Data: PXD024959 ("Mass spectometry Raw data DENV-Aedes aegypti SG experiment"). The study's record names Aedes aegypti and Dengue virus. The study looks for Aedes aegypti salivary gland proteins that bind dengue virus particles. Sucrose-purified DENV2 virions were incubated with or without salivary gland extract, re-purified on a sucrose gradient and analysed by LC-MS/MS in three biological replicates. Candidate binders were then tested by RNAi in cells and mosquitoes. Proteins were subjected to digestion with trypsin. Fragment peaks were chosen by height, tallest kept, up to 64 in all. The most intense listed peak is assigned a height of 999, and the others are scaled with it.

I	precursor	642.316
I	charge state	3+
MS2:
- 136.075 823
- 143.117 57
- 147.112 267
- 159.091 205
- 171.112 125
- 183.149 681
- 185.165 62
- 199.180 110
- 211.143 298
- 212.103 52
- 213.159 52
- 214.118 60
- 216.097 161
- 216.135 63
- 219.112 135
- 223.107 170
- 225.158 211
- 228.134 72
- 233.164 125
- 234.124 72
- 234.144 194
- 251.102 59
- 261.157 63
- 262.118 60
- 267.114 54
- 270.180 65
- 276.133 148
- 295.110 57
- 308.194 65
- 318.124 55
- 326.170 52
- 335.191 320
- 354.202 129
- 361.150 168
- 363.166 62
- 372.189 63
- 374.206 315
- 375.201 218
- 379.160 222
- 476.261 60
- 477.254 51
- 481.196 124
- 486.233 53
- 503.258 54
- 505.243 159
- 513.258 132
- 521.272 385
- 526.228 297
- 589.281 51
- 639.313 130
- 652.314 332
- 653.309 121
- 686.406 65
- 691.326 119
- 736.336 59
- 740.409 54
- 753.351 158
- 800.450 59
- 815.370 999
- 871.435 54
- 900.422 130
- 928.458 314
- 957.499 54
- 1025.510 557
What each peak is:
  147.11 y1 +K
  234.14 y2 +S
  335.19 y3 +T
  521.27 y4 +W
  652.31 y5 +M
  815.37 y6 +Y
  928.46 y7 +I
  1025.51 y8 +P
  513.26 y8++
  251.10 b2 +YS
  379.16 b3 +Q
  526.23 b4 +F
  639.31 b5 +I
  753.35 b6 +N
  900.42 b7 +F
  216.14 y2-H2O
  503.26 y4-H2O
  361.15 b3-H2O
  223.11 a2
  183.15 int. PI-CO
  211.14 int. PI
  216.10 int. SQ
  228.13 int. IN
  233.16 int. FI-CO
  234.12 int. NF-CO
  261.16 int. FI
  262.12 int. NF
  267.11 int. YM-CO
  276.13 int. QF
  295.11 int. YM
  318.12 int. MW
  363.17 int. SQF
  374.21 int. PIY
  375.20 int. FIN
  505.24 int. PIYM
  691.33 int. PIYMW
  136.08 imm Y
  159.09 imm W
Putative IDs: {"YSQFINFPIYMWTSK": "99%"}
Elemental formula: C94H129N19O23S | Calculated monoisotopic mass: 1923.9229 Da | Matched intensity: 81% | Cleavages seen: 13 of 14 | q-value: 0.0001 | Protein: Heat shock protein 83 (AaeL_AAEL012827, A0A1S4FX86) | Location: 274-288 | Precursor neutral mass: 1923.926 Da